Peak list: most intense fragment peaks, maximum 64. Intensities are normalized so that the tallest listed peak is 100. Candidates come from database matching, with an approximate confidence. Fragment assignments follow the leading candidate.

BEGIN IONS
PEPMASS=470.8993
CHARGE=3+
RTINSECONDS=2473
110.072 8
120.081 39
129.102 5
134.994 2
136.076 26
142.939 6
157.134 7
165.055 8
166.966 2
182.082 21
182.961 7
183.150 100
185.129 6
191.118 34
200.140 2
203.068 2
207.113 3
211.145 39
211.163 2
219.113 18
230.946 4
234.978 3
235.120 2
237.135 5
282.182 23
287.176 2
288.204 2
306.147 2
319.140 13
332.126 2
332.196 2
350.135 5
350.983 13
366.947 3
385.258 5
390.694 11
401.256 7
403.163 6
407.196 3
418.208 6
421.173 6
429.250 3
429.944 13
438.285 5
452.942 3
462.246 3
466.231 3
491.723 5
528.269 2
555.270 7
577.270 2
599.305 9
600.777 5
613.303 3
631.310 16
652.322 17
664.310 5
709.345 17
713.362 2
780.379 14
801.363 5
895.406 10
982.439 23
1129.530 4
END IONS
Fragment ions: 182.082 is y1; 319.140 is y2; 418.208 is y3; 555.270 is y4; 652.322 is y5; 709.345 is y6; 780.379 is y7; 390.694 is y7^2; 895.406 is y8; 982.439 is y9; 491.723 is y9^2; 600.777 is y11^2; 211.145 is b2; 282.182 is b3; 429.250 is b4; 631.310 is b6; 613.303 is b6-H2O; 183.150 is a2; 401.256 is a4; 157.134 is internal-LA-CO; 185.129 is internal-LA; 191.118 is internal-AF-CO; 203.068 is internal-SD; 219.113 is internal-AF; 235.120 is internal-PH; 237.135 is internal-HV; 306.147 is internal-AFS; 332.126 is internal-FSD-H2O; 332.196 is internal-LAF; 350.135 is internal-FSD; 421.173 is internal-AFSD; 110.072 is imm H; 120.081 is imm F; 136.076 is imm Y
Best match: PLAFSDAGPHVHY (99%)
Modified residues: none | Molecular formula: C66H91N17O18 | Calculated mass: 1409.6728 Da | Precursor error: +2.3 ppm | Explained intensity: 79% | Species: Homo sapiens | Neutral mass: 1409.676 Da | Stretches of unproven order: P1-L2

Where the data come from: The sample comes from Homo sapiens. Peptides were fragmented with HCD.